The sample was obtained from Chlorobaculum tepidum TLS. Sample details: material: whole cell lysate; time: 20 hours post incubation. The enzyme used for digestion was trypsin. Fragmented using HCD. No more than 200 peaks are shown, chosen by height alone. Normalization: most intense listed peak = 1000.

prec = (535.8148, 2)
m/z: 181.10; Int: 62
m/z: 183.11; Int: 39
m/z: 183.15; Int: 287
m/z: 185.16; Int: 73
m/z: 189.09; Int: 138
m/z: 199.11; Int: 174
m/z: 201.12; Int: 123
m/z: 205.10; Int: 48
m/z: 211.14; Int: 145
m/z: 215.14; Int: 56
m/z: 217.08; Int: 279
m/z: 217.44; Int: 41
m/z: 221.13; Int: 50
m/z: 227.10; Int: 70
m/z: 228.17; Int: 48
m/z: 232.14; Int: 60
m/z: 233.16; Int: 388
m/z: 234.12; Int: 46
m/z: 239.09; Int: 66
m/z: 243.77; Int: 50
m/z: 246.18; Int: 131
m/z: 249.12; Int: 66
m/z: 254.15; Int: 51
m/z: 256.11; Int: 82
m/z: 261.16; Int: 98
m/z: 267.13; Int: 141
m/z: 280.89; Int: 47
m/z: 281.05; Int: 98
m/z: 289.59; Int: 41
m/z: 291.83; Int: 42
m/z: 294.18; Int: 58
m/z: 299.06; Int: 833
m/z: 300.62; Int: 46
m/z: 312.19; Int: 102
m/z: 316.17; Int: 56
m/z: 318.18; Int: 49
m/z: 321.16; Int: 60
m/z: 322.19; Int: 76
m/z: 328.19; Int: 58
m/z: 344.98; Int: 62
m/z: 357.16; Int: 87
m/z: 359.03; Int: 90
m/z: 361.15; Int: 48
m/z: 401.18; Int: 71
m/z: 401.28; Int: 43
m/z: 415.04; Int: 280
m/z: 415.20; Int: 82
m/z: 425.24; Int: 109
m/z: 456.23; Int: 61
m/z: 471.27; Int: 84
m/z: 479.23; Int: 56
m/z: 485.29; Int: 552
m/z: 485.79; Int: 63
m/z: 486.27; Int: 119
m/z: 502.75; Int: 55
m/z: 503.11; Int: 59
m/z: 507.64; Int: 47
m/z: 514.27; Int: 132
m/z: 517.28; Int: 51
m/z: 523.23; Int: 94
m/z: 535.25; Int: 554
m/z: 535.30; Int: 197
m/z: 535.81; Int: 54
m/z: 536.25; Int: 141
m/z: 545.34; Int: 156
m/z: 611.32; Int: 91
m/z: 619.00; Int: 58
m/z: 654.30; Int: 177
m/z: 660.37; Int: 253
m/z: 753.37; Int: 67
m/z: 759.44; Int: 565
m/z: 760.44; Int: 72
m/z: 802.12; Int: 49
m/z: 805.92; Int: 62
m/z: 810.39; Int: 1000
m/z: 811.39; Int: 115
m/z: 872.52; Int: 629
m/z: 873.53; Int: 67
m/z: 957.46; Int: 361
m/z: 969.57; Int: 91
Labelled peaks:
- y2 +VK, 246.18
- y4 +WI, 545.34
- y5 +D, 660.37
- y6 +V, 759.44
- y7 +L, 872.52
- y8 +P, 969.57
- y8^2, 485.29
- b2 +TP, 199.11
- b3 +L, 312.19
- y2-18, 228.17
- b2-18, 181.10
- b3-18, 294.18
- p^2, 535.81
- LVD internal, 328.19
- VDW internal, 401.18
- DWI internal, 415.20
- PLVD internal, 425.24
- LVDW internal, 514.27
- PLVDW internal, 611.32
- y8^2 iso1, 485.79
- y6 iso1, 760.44
- y7 iso1, 873.53
Hits:
- TPLVDWIVK (99%)
Chemical formula: C52H83N11O13 | Calculated monoisotopic mass: 1069.6172 Da | Error: -2.0 ppm | Bonds covered: 6 of 8 | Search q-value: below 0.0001 | Precursor neutral mass: 1069.615 Da | Stretches of unproven order: W6-I7, V8-K9